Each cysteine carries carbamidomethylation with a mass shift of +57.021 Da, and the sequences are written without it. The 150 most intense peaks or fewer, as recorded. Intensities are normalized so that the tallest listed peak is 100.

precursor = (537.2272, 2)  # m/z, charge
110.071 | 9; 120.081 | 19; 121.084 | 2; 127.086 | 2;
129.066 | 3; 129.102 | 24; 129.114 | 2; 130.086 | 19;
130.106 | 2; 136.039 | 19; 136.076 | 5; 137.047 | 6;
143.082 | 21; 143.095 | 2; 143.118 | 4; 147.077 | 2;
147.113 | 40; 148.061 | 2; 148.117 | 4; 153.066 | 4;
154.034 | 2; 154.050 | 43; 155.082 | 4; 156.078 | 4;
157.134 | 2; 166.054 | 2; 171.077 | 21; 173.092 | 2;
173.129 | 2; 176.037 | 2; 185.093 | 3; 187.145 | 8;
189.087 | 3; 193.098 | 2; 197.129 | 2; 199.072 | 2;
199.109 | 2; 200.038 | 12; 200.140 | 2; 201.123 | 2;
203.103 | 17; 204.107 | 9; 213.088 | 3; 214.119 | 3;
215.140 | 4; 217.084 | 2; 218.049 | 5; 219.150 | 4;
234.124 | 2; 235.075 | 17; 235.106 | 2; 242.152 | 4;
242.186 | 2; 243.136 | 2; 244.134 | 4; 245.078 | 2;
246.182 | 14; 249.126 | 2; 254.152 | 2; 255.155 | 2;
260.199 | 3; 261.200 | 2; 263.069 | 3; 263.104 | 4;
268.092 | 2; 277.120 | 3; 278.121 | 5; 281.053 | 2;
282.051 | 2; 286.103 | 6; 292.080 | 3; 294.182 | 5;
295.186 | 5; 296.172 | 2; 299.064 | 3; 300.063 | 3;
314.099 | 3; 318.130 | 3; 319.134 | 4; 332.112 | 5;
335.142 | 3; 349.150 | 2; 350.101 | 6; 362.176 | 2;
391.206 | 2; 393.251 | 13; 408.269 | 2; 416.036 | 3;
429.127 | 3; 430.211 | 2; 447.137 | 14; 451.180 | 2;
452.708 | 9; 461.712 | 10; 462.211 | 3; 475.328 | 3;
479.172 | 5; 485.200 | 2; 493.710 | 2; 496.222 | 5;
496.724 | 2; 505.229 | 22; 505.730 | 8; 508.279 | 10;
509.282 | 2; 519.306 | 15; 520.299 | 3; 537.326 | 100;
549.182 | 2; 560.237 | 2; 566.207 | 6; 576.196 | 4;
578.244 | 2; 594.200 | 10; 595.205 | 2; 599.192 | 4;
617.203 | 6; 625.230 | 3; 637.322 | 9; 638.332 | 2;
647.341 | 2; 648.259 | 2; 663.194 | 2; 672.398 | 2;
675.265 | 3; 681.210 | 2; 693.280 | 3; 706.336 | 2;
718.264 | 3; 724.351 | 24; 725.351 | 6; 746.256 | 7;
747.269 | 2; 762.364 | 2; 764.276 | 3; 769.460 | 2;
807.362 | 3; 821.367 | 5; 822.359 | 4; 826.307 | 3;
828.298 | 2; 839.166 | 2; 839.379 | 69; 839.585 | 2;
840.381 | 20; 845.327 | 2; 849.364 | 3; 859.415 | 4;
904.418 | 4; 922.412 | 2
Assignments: immonium F = 120.081 | immonium F 13C = 121.084 | y1-H2O = 129.102 | y1-NH3 = 130.086 | y1-H2O 13C = 130.106 | y1 = 147.113 | y1 13C = 148.117 | b2-CH4SO = 171.077 | b2 = 235.075 | y2 = 246.182 | b3-CH4SO = 286.103 | int(DSE-H2O) = 314.099 | int(DSE) = 332.112 | b3 = 350.101 | y3 = 393.251 | int(DSED) = 447.137 | y8-CH4SO 2+ = 461.712 | y8-CH4SO 2+ 13C = 462.211 | y8-NH3 2+ = 485.200 | y8 2+ = 493.710 | precursor-CH4SO 2+ = 505.229 | precursor-CH4SO 2+ 13C = 505.730 | y4 = 508.279 | y4 13C = 509.282 | b6-CH4SO = 617.203 | y5 = 637.322 | b6-H2O = 663.194 | b6 = 681.210 | y6-H2O = 706.336 | y6 = 724.351 | y6 13C = 725.351 | b7-CH4SO = 764.276 | y7-H2O = 821.367 | y7-NH3 = 822.359 | y7 = 839.379 | y7 13C = 840.381 | y8-CH4SO = 922.412
Putative peptide: SM[Oxidation]DSEDFVK, 99%
Molecular formula: C44H68N10O19S; From protein: Hydroxysteroid dehydrogenase-like protein 2 (hsdl2, Q6P5L8); Organism: Danio rerio; Measured neutral mass: 1072.440 Da

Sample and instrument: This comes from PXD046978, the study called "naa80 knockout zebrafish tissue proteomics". Source species: Danio rerio. Sample details: material: gut; genotype: wild type. Digestion protease: trypsin. Which instrument and fragmentation? Orbitrap Exploris 480 and HCD.